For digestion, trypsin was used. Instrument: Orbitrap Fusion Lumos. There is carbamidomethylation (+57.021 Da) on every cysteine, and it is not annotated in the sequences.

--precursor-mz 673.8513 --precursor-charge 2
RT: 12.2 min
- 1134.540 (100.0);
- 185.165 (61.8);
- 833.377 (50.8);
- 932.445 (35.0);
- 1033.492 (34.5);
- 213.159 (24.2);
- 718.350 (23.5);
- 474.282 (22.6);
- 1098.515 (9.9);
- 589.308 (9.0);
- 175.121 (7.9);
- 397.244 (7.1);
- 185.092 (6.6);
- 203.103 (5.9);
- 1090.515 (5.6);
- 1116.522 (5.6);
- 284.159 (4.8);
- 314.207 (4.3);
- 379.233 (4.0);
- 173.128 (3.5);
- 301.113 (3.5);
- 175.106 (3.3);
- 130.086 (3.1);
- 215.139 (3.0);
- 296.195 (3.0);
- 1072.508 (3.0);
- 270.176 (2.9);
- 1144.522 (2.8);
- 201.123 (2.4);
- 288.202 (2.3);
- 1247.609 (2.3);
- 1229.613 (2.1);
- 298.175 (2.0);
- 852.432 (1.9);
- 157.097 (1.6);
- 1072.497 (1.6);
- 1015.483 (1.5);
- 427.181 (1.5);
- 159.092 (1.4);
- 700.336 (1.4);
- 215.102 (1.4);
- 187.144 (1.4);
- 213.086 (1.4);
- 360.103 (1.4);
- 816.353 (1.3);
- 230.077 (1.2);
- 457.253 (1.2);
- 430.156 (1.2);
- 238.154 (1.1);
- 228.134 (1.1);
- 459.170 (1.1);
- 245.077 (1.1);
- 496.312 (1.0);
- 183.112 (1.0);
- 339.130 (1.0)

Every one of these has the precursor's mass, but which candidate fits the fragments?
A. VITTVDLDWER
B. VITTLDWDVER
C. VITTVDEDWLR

VITTVDEDWLR, option C.

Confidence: 0.99
Peak identities: 159.092: immonium W, 173.128: internal TV-CO, 175.106: internal TT-CO, 175.121: y1, 183.112: internal TV-H2O, 185.092: internal TT-H2O, 185.165: a2, 187.144: internal IT-CO, 201.123: internal TV, 203.103: internal TT, 213.159: b2, 215.102: internal VD, 215.139: internal IT, 245.077: internal DE, 288.202: y2, 296.195: b3-H2O, 314.207: b3, 360.103: internal DED, 397.244: b4-H2O, 457.253: y3-NH3, 459.170: internal VDED, 474.282: y3, 496.312: b5-H2O, 589.308: y4, 700.336: y5-H2O, 718.350: y5, 816.353: y6-NH3, 833.377: y6, 932.445: y7, 1015.483: y8-H2O, 1033.492: y8, 1116.522: y9-H2O, 1134.540: y9, 1229.613: y10-H2O